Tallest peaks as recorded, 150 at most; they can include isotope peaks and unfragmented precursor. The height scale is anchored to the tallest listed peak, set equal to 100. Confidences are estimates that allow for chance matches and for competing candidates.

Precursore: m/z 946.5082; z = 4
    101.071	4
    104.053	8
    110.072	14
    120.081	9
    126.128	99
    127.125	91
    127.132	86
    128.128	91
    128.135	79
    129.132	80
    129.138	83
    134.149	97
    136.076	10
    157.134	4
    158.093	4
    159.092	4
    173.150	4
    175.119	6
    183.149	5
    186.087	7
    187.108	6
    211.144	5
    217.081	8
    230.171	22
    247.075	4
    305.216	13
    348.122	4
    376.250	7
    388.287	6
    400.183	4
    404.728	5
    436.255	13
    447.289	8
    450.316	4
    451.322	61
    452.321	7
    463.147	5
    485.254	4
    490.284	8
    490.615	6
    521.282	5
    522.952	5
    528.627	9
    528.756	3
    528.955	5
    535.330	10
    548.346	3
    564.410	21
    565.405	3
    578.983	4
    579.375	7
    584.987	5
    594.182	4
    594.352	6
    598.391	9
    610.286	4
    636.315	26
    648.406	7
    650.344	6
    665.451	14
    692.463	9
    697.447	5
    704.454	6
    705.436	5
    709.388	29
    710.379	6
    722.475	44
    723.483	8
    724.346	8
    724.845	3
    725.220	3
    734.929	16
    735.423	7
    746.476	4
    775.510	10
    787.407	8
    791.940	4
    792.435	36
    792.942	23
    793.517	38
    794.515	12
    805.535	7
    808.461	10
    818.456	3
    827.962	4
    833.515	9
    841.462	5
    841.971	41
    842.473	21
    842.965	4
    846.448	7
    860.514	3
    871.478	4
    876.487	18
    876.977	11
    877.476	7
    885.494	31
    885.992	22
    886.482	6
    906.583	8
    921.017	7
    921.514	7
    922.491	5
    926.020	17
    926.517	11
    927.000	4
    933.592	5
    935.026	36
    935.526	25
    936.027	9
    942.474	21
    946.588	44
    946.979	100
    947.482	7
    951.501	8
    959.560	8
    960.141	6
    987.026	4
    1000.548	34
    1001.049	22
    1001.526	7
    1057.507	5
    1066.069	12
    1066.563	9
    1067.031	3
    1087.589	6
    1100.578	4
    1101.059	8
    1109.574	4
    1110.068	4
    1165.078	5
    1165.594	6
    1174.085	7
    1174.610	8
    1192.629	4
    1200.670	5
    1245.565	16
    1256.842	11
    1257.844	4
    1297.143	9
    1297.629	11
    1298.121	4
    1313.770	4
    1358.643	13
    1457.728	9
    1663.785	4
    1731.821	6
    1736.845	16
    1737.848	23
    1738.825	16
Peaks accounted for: 451.322: y1, 564.410: y2, 665.451: y3, 722.475: y4, 793.517: y5, 906.583: y6, 1100.578: y18++, 376.250: b1, 447.289: b2, 594.352: b3, 709.388: b4, 808.461: b5, 922.491: b6, 734.929: b8++, 792.435: b9++, 841.971: b10++, 885.494: b11++, 935.026: b12++, 1000.548: b13++, 1066.069: b14++, 1109.574: b15++, 1174.085: b16++, 1297.143: b18++, 704.454: y4-H2O, 705.436: y4-NH3, 775.510: y5-H2O, 876.487: b11-H2O++, 876.977: b11-NH3++, 926.020: b12-H2O++, 1101.059: b15-NH3++, 1165.078: b16-H2O++, 158.093: internal NA-CO, 186.087: internal NA, 187.108: internal VS, 217.081: internal SE, 247.075: internal MD, 348.122: internal MSE, 400.183: internal DVNA, 104.053: imm(M), 120.081: imm(F), 305.216: cleaved tag, 126.128: tag reporter, 127.125: tag reporter, 127.132: tag reporter, 128.128: tag reporter, 128.135: tag reporter, 129.132: tag reporter, 129.138: tag reporter, 134.149: tag reporter, 452.321: y1 M+1, 723.483: y4 M+1, 792.942: b9++ M+1, 794.515: y5 M+1, 842.473: b10++ M+1, 877.476: b11-NH3++ M+1, 885.992: b11++ M+1, 926.517: b12-H2O++ M+1, 935.526: b12++ M+1, 936.027: b12++ M+2, 1001.049: b13++ M+1, 1066.563: b14++ M+1, 1110.068: b15++ M+1
Suggested sequence: (+304.21)-AAFDVNNK(+304.21)DVSVMMSEMDVNAIAGTLK(+304.21) (confidence 99%)
Chemical formula: C145[13C]21H275N35[15N]6O51S3; Monoisotopic mass: 3781.9874 Da; Precursor mass error: +4.3 ppm; Bond coverage: 22 of 26; Species: Mus musculus

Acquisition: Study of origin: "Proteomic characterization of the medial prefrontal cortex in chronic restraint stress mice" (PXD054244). The sample originates from Mus musculus. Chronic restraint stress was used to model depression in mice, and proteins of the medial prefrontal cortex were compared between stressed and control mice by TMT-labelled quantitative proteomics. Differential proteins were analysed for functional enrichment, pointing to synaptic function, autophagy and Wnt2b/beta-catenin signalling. The sample: material: medial prefrontal cortex. Protein cleavage by trypsin. The measurements were made on Orbitrap Fusion Lumos.